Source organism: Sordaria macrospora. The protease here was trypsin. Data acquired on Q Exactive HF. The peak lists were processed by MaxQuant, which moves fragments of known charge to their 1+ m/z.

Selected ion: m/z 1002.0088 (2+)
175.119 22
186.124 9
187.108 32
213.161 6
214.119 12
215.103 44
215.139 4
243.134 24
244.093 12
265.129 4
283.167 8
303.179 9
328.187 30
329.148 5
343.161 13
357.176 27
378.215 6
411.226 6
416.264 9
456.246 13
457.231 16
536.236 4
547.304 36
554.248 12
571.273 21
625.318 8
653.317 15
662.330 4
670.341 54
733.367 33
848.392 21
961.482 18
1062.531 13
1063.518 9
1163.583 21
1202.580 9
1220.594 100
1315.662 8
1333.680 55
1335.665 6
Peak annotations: 175.12: y1 +R | 303.18: y2 +Q | 416.26: y3 +L | 547.30: y4 +M | 662.33: y5 +D | 733.37: y6 +A | 848.39: y7 +D | 961.48: y8 +L | 1062.53: y9 +T | 1163.58: y10 +T | 1220.59: y11 +G | 1333.68: y12 +I | 215.10: b2 +DV | 328.19: b3 +L | 457.23: b4 +E | 571.27: b5 +N | 670.34: b6 +V | 1202.58: y11-18 | 1315.66: y12-18 | 554.25: b5-17 | 653.32: b6-17 | 187.11: a2 | 186.12: NV-28 internal | 213.16: VL internal | 214.12: NV internal | 215.14: TL internal | 243.13: LE internal | 244.09: EN internal | 343.16: ENV internal | 357.18: LEN internal | 456.25: VLEN internal
Assignment: DVLENVIGTTLDADMLQR
P(correct): 99%
Other candidates: none
Chemical formula: C84H143N23O31S
Precursor error: -0.5 ppm
Explained intensity: 93%
Bond coverage: 16 of 17
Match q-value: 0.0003
Protein: Uncharacterized protein (SMACR_00597, A0A8S8ZP25)
Position in protein: 770-787
Species: Sordaria macrospora
Neutral mass: 2002.003 Da
Stretches of unproven order: D1-V2